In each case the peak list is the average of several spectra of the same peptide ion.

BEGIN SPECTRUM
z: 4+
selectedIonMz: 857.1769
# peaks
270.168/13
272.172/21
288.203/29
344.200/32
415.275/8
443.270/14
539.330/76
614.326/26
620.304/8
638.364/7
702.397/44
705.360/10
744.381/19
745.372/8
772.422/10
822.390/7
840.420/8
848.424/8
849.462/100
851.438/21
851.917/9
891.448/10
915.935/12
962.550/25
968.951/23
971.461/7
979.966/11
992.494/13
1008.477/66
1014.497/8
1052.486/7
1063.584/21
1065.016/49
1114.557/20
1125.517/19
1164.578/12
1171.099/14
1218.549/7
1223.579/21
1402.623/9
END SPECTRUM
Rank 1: LSDKSQLTDDDSQFKNNPSELTIFYPAVPR - fairly confident, 90%
Marked peaks:
- y5++, 270.168
- y2, 272.172
- y5, 539.330
- y6, 702.397
- b7, 772.422
- y7, 849.462
- y8, 962.550
- b17++, 968.951
- b9-NH3, 971.461
- b18-H2O++, 1008.477
- b19-NH3++, 1052.486
- y9, 1063.584
- b20++, 1125.517
- b11, 1218.549
- b22-H2O++, 1223.579

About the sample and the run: Organism: Escherichia coli. Frag. method: HCD.